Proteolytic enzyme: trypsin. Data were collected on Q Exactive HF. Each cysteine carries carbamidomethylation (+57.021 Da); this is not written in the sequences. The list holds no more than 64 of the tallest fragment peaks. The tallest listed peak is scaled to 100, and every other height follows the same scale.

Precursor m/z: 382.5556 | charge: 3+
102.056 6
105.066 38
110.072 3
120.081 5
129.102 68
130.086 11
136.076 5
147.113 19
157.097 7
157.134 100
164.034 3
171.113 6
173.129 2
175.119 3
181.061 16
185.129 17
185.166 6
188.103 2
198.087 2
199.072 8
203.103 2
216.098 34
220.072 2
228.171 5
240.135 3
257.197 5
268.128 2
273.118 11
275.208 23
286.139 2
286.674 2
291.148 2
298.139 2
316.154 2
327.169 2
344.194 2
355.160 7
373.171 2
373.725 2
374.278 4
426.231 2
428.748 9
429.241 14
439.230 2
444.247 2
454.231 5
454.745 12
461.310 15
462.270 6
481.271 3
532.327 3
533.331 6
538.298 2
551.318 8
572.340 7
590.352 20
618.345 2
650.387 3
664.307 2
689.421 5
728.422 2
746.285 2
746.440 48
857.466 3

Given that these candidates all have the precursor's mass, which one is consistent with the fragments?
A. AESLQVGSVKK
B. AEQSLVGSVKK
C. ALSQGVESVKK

Choice C, ALSQGVESVKK. How many b and y ions match? 4 for A, 4 for B and 10 for C.

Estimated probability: 99%
Fragment annotation: imm(E) 102.06; y1-H2O 129.10; y1-NH3 130.09; y1 147.11; int GV 157.10; a2 157.13; b2 185.13; int SQ-CO 188.10; int SQ-H2O 198.09; int SQ 216.10; int VK 228.17; y2-H2O 257.20; int GVE-H2O 268.13; int SQG 273.12; y2 275.21; int GVE 286.14; y5-H2O²⁺ 286.67; int VES-H2O 298.14; int VES 316.15; int GVES 373.17; y7²⁺ 373.73; y3 374.28; y8-H2O²⁺ 428.75; y8-NH3²⁺ 429.24; b5-H2O 439.23; int ESVK 444.25; y4 461.31; y9²⁺ 481.27; b6-H2O 538.30; y5-H2O 572.34; y5 590.35; y6 689.42; y7 746.44